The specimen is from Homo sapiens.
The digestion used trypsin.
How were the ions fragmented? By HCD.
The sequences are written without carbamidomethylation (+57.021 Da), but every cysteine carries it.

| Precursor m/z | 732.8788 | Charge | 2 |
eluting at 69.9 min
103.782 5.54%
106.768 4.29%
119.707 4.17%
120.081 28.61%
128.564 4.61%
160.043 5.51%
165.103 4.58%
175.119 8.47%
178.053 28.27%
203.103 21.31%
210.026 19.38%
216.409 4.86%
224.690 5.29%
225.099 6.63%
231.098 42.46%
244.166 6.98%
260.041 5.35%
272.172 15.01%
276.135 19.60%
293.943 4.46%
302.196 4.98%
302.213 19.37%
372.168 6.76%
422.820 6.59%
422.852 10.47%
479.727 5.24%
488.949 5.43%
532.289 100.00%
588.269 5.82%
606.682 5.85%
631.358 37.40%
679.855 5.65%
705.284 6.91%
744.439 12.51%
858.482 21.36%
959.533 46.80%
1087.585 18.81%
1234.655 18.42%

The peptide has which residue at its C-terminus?
Arginine (R)

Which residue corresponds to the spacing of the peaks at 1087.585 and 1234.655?
The two peaks differ by 147.070; this matches phenylalanine (F), residue mass 147.068.

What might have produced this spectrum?
TEFQTNLVPYPR (confidence 99%)

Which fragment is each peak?
imm(F) at 120.081, y1 at 175.119, a2 at 203.103, b2 at 231.098, y2 at 272.172, int(FQ) at 276.135, y4 at 532.289, y5 at 631.358, y6 at 744.439, y7 at 858.482, y8 at 959.533, y9 at 1087.585, y10 at 1234.655

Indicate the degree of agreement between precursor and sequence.
The calculated value is m/z 732.8777, and the resulting error is +1.5 ppm.